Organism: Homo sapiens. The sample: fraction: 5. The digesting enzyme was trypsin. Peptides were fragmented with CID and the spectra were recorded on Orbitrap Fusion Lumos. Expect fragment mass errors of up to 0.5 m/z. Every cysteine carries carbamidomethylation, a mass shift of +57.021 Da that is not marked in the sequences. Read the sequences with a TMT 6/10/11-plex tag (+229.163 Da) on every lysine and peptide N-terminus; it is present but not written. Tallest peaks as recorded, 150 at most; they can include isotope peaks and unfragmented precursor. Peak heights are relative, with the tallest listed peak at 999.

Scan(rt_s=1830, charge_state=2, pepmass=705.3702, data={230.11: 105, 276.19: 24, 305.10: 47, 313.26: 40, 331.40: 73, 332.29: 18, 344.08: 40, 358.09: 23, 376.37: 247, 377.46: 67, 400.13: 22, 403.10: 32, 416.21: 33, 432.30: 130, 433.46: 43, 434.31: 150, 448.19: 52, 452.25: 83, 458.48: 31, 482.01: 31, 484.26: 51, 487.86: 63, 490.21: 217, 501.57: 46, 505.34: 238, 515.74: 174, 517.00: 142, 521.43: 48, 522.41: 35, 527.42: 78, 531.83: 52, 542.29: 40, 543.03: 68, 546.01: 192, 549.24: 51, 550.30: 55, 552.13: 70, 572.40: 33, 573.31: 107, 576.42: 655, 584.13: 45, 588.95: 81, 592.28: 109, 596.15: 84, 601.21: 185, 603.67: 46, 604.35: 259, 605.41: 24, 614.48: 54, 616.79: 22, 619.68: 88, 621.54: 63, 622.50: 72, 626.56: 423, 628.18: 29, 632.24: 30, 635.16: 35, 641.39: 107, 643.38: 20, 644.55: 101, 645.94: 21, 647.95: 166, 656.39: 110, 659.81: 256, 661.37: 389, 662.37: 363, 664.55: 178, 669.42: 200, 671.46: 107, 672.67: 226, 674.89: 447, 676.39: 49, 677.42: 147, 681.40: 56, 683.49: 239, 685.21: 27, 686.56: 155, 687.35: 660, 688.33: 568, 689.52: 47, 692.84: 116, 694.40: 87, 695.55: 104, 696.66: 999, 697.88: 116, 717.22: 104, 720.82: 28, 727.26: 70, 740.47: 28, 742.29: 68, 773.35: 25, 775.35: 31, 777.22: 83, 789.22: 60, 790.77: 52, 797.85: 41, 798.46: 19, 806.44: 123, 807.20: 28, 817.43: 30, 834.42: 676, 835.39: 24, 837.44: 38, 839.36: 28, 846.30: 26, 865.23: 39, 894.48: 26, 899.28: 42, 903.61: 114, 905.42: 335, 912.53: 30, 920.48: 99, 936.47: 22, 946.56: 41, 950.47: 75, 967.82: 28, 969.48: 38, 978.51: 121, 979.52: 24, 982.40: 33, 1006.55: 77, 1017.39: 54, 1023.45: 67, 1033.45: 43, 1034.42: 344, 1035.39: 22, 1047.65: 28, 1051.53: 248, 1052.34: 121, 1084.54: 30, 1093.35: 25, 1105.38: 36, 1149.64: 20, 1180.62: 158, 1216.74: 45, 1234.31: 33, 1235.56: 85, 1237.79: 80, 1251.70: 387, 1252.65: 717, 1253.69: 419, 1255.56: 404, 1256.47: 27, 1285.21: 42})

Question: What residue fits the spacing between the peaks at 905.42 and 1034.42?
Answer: The peaks are 129.00 apart, matching glutamate (E) with residue mass 129.04.

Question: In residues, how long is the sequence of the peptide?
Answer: It has 8 residues.

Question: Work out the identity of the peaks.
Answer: y1 = 376.37; y2 = 505.34; y3 = 576.42; y5 = 806.44; y6 = 920.48; y7 = 1051.53; b2 = 490.21; b3 = 604.35; b5 = 834.42; b6 = 905.42; b7 = 1034.42; b4-H2O = 687.35; b5-NH3 = 817.43; precursor-H2O++ = 696.66; y1 isotope = 377.46; b3 isotope = 605.41; b5 isotope = 835.39; b7 isotope = 1035.39; y7 isotope = 1052.34

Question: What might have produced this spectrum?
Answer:
  EMNTEAEK - 98%

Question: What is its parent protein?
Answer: Protein lin-9 homolog (LIN9, Q5TKA1), residues 365 to 372.

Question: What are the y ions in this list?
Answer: y1, y2, y3, y5, y6 and y7.